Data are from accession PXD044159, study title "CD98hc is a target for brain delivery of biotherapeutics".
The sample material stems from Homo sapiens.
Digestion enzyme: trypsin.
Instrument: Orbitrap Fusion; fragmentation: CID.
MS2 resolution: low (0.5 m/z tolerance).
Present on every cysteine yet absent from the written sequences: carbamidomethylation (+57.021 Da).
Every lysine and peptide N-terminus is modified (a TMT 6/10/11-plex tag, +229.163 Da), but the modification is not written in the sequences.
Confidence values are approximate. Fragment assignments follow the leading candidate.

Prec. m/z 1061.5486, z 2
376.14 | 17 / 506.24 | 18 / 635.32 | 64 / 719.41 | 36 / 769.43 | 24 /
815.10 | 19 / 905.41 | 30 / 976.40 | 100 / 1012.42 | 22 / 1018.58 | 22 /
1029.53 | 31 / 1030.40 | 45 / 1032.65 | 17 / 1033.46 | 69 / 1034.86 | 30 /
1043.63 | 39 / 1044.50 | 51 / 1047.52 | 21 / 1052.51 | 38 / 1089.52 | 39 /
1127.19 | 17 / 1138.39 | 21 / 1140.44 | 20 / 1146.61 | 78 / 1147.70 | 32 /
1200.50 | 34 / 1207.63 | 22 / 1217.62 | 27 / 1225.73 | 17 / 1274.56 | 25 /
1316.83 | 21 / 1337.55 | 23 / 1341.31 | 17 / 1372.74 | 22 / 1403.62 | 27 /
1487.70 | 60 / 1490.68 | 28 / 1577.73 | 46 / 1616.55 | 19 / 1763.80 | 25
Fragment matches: y8 = 976.40, b9 = 1146.61, b8 = 1033.46, y5 = 635.32, b12 = 1487.70, y14 = 1577.73, y9 = 1089.52, p-H2O++ = 1052.51, b5 = 719.41, y10-NH3 = 1200.50, b9 iso1 = 1147.70, b7 = 905.41, y13 = 1490.68, y10 = 1217.62, y12 = 1403.62, y16 = 1763.80, b11 = 1372.74, y11 = 1316.83, y4 = 506.24, b10-H2O = 1225.73, y3-NH3 = 376.14
Putative peptide: ESVSSSVQLPEDELFAR
Confidence in the match: 99%
Mods: only the fixed ones
Formula: C89[13C]4H149N22[15N]O33
Calculated mass: 2121.0793 Da
Error: +1.6 ppm
Protein match: Ubiquitin carboxyl-terminal hydrolase 9X (USP9X, Q93008)
Residues: 194-210
Taxon: Homo sapiens
Precursor neutral mass: 2121.083 Da
Specificity: one end was not made by the enzyme
Residues the ladder does not order: S2-V3, P10-E11, L14-R17